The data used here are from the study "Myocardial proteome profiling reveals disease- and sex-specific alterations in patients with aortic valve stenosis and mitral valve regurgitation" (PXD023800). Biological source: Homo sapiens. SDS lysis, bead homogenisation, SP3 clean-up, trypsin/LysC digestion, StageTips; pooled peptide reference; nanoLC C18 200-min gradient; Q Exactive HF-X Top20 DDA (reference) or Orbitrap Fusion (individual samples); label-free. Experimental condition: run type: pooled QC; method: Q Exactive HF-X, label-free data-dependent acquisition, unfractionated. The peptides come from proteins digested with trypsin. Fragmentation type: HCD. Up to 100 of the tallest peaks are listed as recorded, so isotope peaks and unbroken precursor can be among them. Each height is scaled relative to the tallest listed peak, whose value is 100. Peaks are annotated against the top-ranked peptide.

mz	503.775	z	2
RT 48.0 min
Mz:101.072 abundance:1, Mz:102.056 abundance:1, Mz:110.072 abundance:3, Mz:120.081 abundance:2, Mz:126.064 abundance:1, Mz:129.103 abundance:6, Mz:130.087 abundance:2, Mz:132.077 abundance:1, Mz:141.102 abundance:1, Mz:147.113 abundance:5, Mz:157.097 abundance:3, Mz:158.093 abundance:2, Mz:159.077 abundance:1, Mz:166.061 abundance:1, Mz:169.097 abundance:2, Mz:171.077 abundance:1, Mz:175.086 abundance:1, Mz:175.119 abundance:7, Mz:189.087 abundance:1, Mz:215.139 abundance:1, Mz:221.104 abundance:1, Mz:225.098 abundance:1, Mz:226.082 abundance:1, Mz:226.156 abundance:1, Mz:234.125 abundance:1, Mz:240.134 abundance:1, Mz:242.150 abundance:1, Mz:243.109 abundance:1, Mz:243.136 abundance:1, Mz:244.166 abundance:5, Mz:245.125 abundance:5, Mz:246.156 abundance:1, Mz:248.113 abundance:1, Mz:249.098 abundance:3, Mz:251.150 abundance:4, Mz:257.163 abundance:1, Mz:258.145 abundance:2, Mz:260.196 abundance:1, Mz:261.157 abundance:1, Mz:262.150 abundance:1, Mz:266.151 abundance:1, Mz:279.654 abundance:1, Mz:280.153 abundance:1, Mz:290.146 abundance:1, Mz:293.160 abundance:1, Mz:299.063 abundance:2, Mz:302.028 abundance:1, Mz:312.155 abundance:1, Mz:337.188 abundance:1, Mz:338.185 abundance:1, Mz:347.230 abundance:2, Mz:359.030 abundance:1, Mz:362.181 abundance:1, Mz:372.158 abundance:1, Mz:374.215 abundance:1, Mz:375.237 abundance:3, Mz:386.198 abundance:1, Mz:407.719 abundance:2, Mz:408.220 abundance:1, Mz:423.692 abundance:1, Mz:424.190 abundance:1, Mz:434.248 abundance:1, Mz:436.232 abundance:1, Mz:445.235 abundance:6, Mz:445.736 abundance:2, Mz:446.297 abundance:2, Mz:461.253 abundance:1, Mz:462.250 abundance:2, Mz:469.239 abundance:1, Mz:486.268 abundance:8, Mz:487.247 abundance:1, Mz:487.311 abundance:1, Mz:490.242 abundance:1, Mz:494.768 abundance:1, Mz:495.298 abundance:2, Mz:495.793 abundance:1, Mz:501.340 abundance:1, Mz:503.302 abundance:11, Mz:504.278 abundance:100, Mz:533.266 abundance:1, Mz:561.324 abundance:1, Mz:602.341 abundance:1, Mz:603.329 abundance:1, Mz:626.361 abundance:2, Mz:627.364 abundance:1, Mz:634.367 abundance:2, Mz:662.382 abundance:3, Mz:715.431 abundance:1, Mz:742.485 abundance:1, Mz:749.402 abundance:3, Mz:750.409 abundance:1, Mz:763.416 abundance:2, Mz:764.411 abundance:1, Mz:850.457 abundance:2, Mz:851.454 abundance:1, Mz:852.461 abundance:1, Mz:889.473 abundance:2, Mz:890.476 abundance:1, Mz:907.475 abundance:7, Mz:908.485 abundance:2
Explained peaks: y1 = 147.113, y2 = 260.196, y3 = 347.230, y4 = 446.297, y5 = 561.324, y6 = 662.382, y7 = 749.402, y8 = 850.457, y9 = 907.475, b2 = 157.097, b3 = 258.145, y1-NH3 = 130.087, y9-H2O = 889.473, y9-H2O++ = 445.235, b3-H2O = 240.134, a2 = 129.103, p-H2O++ = 494.768, y9-H2O++ iso1 = 445.736, y7 iso1 = 750.409, y8 iso1 = 851.454, y9-H2O iso1 = 890.476, y9 iso1 = 908.485
Proposed peptide: VGTSTDVSLK
Estimated confidence: almost certain
Competing matches: none close
Mods: none | Elemental formula: C42H75N11O17 | Protein: Filamin-C (FLNC, Q14315) | Species: Homo sapiens | Peptide ends: one end was not made by the enzyme | Residues the ladder does not order: none